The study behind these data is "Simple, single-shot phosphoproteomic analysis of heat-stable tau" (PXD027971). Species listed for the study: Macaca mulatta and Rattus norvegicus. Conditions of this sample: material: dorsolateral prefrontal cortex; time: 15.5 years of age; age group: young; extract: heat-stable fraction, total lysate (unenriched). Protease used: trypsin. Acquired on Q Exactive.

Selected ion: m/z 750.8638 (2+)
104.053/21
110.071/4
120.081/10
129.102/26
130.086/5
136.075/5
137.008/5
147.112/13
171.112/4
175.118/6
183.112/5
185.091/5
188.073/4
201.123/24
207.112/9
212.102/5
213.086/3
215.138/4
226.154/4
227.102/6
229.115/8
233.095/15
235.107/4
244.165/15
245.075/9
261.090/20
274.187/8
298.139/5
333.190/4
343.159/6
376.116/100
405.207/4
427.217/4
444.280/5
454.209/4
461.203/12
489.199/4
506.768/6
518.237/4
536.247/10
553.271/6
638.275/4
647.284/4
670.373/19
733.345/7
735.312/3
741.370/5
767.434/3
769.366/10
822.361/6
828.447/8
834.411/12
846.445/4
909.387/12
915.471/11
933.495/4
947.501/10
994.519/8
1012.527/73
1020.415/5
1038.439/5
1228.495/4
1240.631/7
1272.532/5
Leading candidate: MEDLPSGTPQ[Deamidated]SLPK (prob. 0.98)
Modifications: deamidation on Q10
Formula: C64H105N15O24S
Theoretical neutral mass: 1499.7178 Da
Error: -3.1 ppm
Explained intensity: 66%
Cleavages seen: 9 of 13
Precursor neutral mass: 1499.713 Da
Fragment annotation: 147.11 is y1 | 244.17 is y2 | 444.28 is y4 | 670.37 is y6 | 828.45 is y8 | 915.47 is y9 | 1012.53 is y10 | 506.77 is y10++ | 1240.63 is y12 | 261.09 is b2 | 376.12 is b3 | 489.20 is b4 | 129.10 is y1-H2O | 130.09 is y1-NH3 | 226.15 is y2-H2O | 994.52 is y10-H2O | 233.10 is a2 | 461.20 is a4 | 183.11 is internal-SL-H2O | 185.09 is internal-PS | 201.12 is internal-SL | 227.10 is internal-PQ[Deamidated] | 245.08 is internal-ED | 343.16 is internal-PSGT | 427.22 is internal-PQ[Deamidated]SL | 104.05 is imm. M